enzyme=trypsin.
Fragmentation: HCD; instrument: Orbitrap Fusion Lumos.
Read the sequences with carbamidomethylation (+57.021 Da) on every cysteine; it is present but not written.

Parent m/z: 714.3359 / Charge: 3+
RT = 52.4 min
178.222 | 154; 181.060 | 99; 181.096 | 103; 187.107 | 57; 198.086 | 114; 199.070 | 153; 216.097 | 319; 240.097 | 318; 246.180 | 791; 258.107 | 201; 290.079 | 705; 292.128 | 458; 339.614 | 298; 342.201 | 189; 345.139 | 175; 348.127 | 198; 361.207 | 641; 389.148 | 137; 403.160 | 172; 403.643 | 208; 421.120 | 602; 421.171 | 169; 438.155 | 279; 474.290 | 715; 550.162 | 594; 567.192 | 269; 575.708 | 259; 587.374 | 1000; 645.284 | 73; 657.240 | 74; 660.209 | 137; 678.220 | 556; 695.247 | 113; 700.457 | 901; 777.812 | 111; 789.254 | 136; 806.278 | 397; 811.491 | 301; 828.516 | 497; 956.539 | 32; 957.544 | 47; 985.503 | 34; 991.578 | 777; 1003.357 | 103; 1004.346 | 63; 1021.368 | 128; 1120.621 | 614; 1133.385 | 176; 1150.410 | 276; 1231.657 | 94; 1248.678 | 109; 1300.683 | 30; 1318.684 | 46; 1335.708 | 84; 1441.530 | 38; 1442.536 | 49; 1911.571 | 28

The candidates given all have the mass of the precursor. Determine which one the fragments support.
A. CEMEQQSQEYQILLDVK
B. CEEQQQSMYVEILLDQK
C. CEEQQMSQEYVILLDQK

Answer: A

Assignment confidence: very strong
Peaks accounted for: {"198.086": "int. QS-H2O", "216.097": "int. QS", "240.097": "int. EQ-H2O", "246.180": "y_2", "258.107": "int. EQ", "290.079": "b_2", "292.128": "int. YQ", "342.201": "int. LLD", "345.139": "int. SQE", "361.207": "y_3", "389.148": "int. MEQ", "403.160": "int. QEY-H2O", "421.120": "b_3", "421.171": "int. QEY", "474.290": "y_4", "550.162": "b_4", "587.374": "y_5", "660.209": "b_5-H2O", "678.220": "b_5", "700.457": "y_6", "789.254": "b_6-NH3", "806.278": "b_6", "811.491": "y_7-NH3", "828.516": "y_7", "991.578": "y_8", "1003.357": "b_8-H2O", "1004.346": "b_8-NH3", "1021.368": "b_8", "1120.621": "y_9", "1133.385": "b_9-NH3", "1150.410": "b_9", "1231.657": "y_10-NH3", "1248.678": "y_10", "1318.684": "y_11-NH3", "1335.708": "y_11", "1441.530": "b_11", "1442.536": "b_11 isotope"}